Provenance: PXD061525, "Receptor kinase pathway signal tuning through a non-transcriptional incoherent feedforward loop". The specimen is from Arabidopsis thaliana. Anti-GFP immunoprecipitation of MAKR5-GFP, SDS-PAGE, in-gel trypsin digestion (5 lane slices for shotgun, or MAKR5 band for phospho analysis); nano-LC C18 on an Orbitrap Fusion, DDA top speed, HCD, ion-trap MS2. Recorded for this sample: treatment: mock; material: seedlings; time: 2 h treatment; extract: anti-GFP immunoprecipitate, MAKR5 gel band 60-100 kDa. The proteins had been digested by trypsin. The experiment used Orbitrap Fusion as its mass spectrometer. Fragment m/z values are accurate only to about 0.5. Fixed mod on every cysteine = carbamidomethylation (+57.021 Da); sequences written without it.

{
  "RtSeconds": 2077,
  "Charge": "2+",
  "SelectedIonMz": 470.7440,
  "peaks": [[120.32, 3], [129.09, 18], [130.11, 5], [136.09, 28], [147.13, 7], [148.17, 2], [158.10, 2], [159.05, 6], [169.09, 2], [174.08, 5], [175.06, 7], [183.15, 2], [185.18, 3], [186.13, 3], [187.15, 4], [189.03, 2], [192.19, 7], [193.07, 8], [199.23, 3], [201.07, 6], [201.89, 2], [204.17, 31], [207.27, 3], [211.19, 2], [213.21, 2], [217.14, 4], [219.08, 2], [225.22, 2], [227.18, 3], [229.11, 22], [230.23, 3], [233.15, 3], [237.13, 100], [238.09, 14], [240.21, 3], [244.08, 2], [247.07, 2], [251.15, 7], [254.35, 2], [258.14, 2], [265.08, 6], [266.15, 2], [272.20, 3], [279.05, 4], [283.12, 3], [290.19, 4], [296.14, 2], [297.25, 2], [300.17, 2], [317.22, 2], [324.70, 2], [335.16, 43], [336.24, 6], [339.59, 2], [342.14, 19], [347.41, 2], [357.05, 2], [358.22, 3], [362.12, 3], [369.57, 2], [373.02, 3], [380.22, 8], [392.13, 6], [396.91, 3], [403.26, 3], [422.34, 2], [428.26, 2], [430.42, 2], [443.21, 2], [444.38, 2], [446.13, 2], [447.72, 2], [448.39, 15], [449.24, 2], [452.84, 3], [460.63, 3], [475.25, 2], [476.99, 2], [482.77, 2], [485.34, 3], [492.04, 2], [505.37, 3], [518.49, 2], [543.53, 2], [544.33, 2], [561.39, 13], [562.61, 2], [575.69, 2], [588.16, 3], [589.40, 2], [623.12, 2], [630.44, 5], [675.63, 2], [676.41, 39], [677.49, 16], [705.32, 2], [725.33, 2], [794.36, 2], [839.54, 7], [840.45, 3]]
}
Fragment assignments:
m/z 147.13: y1
m/z 204.17: y2
m/z 335.16: y3
m/z 448.39: y4
m/z 561.39: y5
m/z 676.41: y6
m/z 839.54: y7
m/z 265.08: b2
m/z 380.22: b3
m/z 794.36: b7
m/z 129.09: y1-H2O
m/z 186.13: y2-H2O
m/z 187.15: y2-NH3
m/z 362.12: b3-H2O
m/z 237.13: a2
m/z 136.09: imm. Y
m/z 449.24: y4+i
m/z 677.49: y6+i
m/z 840.45: y7+i
Match: TYDLLMGK
P(correct): 0.99
Elemental formula: C42H69N9O13S | Backbone bonds with an ion: 7 of 7 | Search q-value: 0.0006 | Precursor neutral mass: 939.473 Da | Order not fixed by the main ion series: none